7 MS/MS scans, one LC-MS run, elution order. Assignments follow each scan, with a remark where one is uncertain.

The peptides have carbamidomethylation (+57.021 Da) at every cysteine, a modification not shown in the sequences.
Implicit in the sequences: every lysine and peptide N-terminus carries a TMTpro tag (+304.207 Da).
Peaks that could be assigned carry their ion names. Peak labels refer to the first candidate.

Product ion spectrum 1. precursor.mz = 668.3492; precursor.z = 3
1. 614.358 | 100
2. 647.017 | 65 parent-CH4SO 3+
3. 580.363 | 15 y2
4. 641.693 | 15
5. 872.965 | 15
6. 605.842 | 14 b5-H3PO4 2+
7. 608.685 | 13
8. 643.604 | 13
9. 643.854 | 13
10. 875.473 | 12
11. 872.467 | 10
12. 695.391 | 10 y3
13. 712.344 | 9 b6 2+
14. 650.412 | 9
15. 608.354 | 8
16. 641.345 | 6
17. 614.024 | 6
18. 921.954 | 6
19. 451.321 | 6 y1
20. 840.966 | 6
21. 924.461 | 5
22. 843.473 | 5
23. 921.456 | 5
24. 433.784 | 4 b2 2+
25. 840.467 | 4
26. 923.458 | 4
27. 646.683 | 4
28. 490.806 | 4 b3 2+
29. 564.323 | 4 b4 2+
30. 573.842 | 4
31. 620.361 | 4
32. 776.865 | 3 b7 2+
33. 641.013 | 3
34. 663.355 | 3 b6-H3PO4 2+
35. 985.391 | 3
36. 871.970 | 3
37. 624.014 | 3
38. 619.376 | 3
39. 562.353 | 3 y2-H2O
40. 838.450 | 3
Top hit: KENM(+15.99)T(+79.97)DEK - 99%
Precursor mass error: -0.3 ppm
Protein's organism: Plasmodium falciparum
Neutral mass: 2002.026 Da

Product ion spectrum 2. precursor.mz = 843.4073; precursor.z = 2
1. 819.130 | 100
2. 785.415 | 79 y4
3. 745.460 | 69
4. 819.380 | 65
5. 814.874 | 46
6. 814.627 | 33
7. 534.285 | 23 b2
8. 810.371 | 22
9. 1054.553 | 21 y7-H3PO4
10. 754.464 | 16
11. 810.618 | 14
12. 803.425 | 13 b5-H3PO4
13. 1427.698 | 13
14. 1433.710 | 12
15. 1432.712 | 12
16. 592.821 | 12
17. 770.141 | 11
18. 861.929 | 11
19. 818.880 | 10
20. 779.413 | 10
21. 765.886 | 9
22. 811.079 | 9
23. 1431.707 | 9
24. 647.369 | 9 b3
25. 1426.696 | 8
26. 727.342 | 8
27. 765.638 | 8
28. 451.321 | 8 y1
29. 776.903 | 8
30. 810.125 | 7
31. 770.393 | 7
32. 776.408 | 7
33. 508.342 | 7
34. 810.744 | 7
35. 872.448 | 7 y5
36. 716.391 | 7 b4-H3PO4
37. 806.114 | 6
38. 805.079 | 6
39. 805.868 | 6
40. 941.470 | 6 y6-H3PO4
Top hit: NDLS(+79.97)SSCSK - 95%
Precursor mass error: +0.7 ppm
Protein's organism: Plasmodium falciparum
Neutral mass: 1684.800 Da

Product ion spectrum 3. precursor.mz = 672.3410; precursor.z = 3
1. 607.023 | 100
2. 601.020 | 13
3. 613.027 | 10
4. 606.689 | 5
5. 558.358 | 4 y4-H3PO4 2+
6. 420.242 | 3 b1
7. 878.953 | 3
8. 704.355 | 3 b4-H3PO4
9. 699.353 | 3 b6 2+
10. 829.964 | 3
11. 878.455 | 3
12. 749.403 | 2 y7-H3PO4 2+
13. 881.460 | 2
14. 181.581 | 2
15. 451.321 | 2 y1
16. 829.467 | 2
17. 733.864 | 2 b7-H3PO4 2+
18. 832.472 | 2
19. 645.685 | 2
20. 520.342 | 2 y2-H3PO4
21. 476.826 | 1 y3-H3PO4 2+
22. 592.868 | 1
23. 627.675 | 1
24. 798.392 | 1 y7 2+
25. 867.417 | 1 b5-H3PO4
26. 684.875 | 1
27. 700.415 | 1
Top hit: DTNS(+79.97)YKS(+79.97)K - 55%; else DT(+79.97)NSYKS(+79.97)K - 30%
These differ only in where the modification sits.
Protein's organism: Plasmodium falciparum
Neutral mass: 2014.001 Da

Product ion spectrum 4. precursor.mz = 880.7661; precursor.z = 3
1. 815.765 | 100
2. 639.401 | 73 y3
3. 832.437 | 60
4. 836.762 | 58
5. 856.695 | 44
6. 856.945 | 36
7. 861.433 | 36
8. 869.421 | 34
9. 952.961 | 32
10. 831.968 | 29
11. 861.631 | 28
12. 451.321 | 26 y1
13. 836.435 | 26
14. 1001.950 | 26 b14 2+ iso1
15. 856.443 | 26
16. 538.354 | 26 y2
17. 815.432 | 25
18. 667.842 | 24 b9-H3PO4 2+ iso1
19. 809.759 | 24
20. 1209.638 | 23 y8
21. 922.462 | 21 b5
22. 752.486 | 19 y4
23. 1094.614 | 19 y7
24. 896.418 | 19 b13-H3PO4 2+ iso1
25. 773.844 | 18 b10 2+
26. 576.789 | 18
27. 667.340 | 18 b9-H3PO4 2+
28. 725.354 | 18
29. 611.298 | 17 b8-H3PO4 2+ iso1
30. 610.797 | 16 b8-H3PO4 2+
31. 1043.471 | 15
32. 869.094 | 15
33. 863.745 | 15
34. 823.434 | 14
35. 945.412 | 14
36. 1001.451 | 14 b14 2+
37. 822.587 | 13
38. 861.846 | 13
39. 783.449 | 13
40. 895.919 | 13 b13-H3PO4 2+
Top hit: YSTEHTQS(+79.97)IDNNNITSK - 60%; else YSTEHT(+79.97)QSIDNNNITSK - 35%
These differ only in where the modification sits.
Protein's organism: Plasmodium falciparum
Neutral mass: 2639.276 Da

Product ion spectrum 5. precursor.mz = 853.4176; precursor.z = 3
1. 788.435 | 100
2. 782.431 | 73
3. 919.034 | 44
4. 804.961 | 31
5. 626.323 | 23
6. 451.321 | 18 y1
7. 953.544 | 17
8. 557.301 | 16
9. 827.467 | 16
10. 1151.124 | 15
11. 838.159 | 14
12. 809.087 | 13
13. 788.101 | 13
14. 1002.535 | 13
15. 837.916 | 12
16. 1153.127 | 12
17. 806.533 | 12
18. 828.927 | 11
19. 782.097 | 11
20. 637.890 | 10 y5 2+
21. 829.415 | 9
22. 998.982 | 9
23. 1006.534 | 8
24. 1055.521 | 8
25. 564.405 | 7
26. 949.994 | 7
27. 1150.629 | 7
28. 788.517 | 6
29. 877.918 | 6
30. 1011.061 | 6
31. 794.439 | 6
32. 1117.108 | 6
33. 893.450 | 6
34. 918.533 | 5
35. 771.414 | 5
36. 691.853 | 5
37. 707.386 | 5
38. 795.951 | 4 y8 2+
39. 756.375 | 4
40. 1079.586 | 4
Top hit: DTS(+79.97)S(+79.97)ISNDYNNKK - 25%; else DT(+79.97)S(+79.97)SISNDYNNKK - 20%; else DTS(+79.97)SIS(+79.97)NDYNNKK - 15%; else DT(+79.97)SS(+79.97)ISNDYNNKK - 15%
These differ only in where the modification sits.
Neutral mass: 2557.231 Da

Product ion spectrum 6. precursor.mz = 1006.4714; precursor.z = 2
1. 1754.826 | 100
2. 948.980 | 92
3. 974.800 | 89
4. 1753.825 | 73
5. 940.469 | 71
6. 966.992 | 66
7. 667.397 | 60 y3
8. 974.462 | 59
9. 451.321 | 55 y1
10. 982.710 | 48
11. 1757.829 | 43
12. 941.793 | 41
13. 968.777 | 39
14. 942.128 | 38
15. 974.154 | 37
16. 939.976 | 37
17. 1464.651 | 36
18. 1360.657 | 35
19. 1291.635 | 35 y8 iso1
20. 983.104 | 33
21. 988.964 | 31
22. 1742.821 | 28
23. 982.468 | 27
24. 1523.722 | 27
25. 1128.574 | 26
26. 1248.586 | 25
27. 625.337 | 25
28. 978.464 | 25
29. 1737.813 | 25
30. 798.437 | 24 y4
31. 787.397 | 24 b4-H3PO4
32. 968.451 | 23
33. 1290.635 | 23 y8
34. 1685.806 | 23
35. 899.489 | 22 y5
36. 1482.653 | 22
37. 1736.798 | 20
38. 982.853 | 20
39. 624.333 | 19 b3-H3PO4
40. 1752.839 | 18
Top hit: SYS(+79.97)YNNTMSEK - 60%; else S(+79.97)YSYNNTMSEK - 30%
These differ only in where the modification sits.
Protein's organism: Plasmodium falciparum
Neutral mass: 2010.928 Da

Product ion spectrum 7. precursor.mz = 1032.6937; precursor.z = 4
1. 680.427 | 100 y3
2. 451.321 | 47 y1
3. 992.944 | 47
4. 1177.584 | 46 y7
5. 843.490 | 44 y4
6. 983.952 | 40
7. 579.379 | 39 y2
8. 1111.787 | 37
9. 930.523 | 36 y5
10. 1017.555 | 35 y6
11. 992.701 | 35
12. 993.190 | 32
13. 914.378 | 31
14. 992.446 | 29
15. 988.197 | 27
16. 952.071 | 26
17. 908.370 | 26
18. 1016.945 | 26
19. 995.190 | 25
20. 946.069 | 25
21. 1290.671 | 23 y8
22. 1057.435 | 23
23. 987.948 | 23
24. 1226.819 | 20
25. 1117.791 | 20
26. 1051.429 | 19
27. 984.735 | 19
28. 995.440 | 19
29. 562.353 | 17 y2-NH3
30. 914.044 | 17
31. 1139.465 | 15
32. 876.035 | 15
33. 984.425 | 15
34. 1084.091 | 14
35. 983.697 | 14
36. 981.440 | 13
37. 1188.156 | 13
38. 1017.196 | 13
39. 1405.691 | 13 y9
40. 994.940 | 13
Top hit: NS(+79.97)FNNTSDHDM(+15.99)NSLSYHENDDICSSYTQK - 25%; else NSFNNTS(+79.97)DHDM(+15.99)NSLSYHENDDICSSYTQK - 20%; else NSFNNT(+79.97)SDHDM(+15.99)NSLSYHENDDICSSYTQK - 15%; else NSFNNTSDHDM(+15.99)NSLS(+79.97)YHENDDICSSYTQK - 10%
These differ only in where the modification sits.
Neutral mass: 4126.746 Da

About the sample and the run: Sample: Plasmodium falciparum 3D7. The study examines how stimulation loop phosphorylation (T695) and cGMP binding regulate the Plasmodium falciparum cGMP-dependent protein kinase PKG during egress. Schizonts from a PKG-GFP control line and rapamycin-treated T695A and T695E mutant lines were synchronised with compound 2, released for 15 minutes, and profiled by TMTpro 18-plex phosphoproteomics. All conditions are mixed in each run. The sample: strain: 3D7; material: schizonts; treatment: compound 2 for 2 h then washout for 15 min; extract: phosphopeptides (SMOAC TiO2 and Fe-NTA), high pH reversed-phase fraction; tmt mix: PKG-GFP control, pkg T695A and pkg T695E lines (rapamycin treated), 3 biological x 2 technical replicates; fraction: 4. Protein cleavage by trypsin. The measurements used Orbitrap Eclipse as the mass spectrometer and CID for fragmentation.